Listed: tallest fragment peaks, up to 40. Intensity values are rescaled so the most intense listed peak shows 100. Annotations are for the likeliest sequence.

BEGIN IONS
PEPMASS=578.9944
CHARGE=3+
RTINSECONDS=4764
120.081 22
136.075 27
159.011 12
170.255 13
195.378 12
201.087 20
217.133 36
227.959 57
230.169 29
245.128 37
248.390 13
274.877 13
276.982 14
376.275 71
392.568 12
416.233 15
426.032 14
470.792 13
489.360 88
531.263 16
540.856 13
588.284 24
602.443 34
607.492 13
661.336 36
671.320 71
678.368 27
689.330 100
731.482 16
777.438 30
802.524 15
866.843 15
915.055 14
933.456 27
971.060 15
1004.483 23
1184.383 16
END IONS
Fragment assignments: {"y1+": 376.275, "y2+": 489.360, "y3+": 602.443, "y4+": 731.482, "y5+": 802.524, "b2+": 416.233, "b3+": 531.263, "b4+": 588.284, "b5+": 689.330, "b7+": 933.456, "b8+": 1004.483, "b5-H2O+": 671.320, "a5+": 661.336, "AE internal": 201.087, "PF-CO internal": 217.133, "PF internal": 245.128, "F immonium": 120.081, "whole tag": 230.169}
Leading candidate: [TMT6plex]-ADDGTPFAEILK[TMT6plex]
Estimated confidence: 99%
Could also be: none close
Modifications: a TMT 6/10/11-plex tag on the N-terminus and a TMT 6/10/11-plex tag on K12
Formula: C73[13C]8H129N15[15N]2O24
Share of listed intensity explained: 66%
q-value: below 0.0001

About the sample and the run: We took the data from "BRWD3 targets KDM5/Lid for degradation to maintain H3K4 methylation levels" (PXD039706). Species of origin: Drosophila melanogaster. Conditions of this sample: material: embryos; time: 18-24 h after egg laying; extract: anti-HA immunoprecipitation; mixed conditions: BRWD3-HA IP and Oregon-R control IP, 3 replicates each. The peptides come from proteins digested with trypsin. Mass spectrometer Orbitrap Fusion, fragmentation HCD.